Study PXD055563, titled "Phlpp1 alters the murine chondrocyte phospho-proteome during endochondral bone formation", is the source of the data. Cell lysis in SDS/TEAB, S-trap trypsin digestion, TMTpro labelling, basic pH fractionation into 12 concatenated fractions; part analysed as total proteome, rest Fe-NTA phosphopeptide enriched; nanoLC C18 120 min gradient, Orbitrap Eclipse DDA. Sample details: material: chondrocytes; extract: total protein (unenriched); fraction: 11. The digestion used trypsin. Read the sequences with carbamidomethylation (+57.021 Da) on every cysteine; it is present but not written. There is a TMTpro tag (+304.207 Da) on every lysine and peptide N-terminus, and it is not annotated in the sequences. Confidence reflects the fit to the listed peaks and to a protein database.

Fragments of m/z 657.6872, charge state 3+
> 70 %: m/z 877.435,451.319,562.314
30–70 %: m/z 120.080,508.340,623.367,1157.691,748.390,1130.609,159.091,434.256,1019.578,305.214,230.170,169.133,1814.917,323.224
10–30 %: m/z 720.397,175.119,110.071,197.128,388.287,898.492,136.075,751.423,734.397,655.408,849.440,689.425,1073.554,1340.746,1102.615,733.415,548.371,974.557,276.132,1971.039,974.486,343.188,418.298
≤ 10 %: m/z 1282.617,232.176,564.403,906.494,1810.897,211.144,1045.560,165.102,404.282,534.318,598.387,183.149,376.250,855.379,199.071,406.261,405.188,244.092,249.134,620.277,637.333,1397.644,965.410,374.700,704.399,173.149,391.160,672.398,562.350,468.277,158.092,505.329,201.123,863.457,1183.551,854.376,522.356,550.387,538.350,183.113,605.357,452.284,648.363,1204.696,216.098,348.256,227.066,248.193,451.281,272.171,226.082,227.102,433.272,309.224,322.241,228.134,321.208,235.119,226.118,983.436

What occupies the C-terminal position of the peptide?
Residue: lysine (K).

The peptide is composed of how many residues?
Length: 11 residues.

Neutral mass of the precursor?
1970.040 Da, from (m/z − 1.00728) × 3.

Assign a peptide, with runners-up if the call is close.
- EQWEPVFQDGK (firm, 99%)

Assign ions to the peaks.
imm(F) at 120.080, imm(W) at 159.091, internal-PV-CO at 169.133, internal-PV at 197.128, internal-QD-CO at 216.098, internal-EP at 227.102, internal-QD at 244.092, internal-FQ at 276.132, cleaved tag at 305.214, internal-FQD at 391.160, a1 at 406.261, b1 at 434.256, y1 at 451.319, y2 at 508.340, a2 at 534.318, b2 at 562.314, y3-H2O at 605.357, y3 at 623.367, a3 at 720.397, y4-H2O at 733.415, y4-NH3 at 734.397, b3 at 748.390, y4 at 751.423, a4 at 849.440, b4 at 877.435, y5 at 898.492, b5 at 974.486, a6 at 1045.560, b6 at 1073.554, p at 1971.039